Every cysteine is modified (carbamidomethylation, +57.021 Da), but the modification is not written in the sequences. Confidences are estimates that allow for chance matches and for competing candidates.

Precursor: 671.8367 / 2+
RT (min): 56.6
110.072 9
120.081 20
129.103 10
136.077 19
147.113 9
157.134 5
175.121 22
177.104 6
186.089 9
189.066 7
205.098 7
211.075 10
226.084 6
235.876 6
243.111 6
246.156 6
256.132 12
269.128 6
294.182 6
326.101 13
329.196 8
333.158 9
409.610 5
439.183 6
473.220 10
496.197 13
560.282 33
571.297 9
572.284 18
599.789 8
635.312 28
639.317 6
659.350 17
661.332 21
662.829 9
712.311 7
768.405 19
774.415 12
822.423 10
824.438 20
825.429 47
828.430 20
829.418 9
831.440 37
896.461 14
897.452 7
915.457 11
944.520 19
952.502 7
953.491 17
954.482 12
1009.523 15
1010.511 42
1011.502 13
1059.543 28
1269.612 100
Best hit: FGQGGAGPVGGQ[Deamidated]GPR (high, 95%)
PTMs: deamidation on Q12
Calculated monoisotopic mass: 1341.6426 Da
Cleavages seen: 9 of 14
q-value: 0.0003
Source protein: Splicing factor, proline- and glutamine-rich (SFPQ, P23246)
Residues whose order the peaks leave open: F1-G2, P8-V9, G10-Q12, G13-P14
Fragment ions: [(120.081, "immonium F"), (175.121, "y1"), (177.104, "a2"), (186.089, "internal GGA"), (205.098, "b2"), (243.111, "internal GQG"), (329.196, "y3"), (333.158, "b3"), (572.284, "y6"), (662.829, "p-H2O²⁺"), (768.405, "y8"), (825.429, "y9"), (896.461, "y10"), (953.491, "y11"), (1010.511, "y12")]

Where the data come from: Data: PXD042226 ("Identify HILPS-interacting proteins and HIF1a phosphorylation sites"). Organism of origin: Homo sapiens. The study investigates how the hypoxia-induced long non-coding RNA HILPS promotes cell survival under hypoxia. Proteins bound to biotinylated sense HILPS RNA were compared with an antisense RNA control by pull-down and mass spectrometry. In a separate experiment, in vitro kinase reactions of recombinant GST-HIF1a with active PLK1 (T210D) or kinase-dead PLK1 (K82R) were analysed to map HIF1a phosphorylation sites. The proteins underwent trypsin digestion. Tandem mass spectra were obtained on Q Exactive by means of HCD fragmentation.